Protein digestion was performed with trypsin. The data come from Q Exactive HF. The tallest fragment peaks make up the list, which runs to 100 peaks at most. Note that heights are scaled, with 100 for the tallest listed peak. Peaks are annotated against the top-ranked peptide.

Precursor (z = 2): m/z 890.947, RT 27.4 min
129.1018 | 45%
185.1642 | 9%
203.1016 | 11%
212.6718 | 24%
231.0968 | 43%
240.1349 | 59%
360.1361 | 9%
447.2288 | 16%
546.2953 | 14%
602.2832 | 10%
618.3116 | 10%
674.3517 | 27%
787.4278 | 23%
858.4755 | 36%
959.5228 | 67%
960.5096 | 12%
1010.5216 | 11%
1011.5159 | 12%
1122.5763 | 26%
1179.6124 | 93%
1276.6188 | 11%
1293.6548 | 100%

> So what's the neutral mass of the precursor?
Take the m/z, subtract 1.00728, multiply what remains by 2, and you get 1779.879 Da.

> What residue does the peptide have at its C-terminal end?
Arginine [R].

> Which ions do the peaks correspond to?
447.2288 is y5; 546.2953 is y6 +V; 674.3517 is y7 +Q; 787.4278 is y8 +I; 858.4755 is y9 +A; 959.5228 is y10 +T; 1122.5763 is y11 +Y; 1179.6124 is y12 +G; 1293.6548 is y13 +N; 231.0968 is b2 +TE; 360.1361 is b3 +E; 602.2832 is b5 +KN; 1276.6188 is y13-NH3; 203.1016 is a2

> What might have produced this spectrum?
1) TEEKNGYTAIQVGGGTR, probability 99%

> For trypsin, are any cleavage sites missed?
1 missed, following K4.

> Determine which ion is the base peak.
m/z 1293.6548 is due to y13, that is, the last 13 residues (NGYTAIQVGGGTR), charge 1+.